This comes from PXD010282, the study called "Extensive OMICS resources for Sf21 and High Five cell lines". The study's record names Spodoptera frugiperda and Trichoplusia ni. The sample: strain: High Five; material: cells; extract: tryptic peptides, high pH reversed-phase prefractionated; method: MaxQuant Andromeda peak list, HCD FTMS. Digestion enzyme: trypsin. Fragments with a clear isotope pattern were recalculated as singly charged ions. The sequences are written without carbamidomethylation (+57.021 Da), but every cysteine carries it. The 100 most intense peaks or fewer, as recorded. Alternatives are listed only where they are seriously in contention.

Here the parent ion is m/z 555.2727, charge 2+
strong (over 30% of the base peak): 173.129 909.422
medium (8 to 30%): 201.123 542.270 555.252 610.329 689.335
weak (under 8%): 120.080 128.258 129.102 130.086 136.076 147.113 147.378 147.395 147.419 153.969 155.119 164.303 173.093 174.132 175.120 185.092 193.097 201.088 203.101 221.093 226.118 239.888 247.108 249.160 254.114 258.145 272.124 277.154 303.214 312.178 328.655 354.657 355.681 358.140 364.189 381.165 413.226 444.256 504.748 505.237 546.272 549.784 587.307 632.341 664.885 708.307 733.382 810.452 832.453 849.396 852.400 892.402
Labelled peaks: 120.08 immonium F; 136.08 immonium Y; 173.13 a2; 174.13 a2 isotope; 175.12 y1; 193.10 GY-CO internal; 201.12 b2; 221.09 GY internal; 258.15 b3; 312.18 y2; 413.23 y3; 504.75 y8++; 542.27 y4; 546.27 precursor-H2O++; 689.34 y5; 852.40 y6; 892.40 y7-NH3; 909.42 y7
Peptide matches:
  TVGYFETHR (prob. 99%)
Molecular formula: C50H72N14O15; Intensity explained: 69%; Bonds covered: 8 of 8; Taxon: Trichoplusia ni; Residues the ladder does not order: none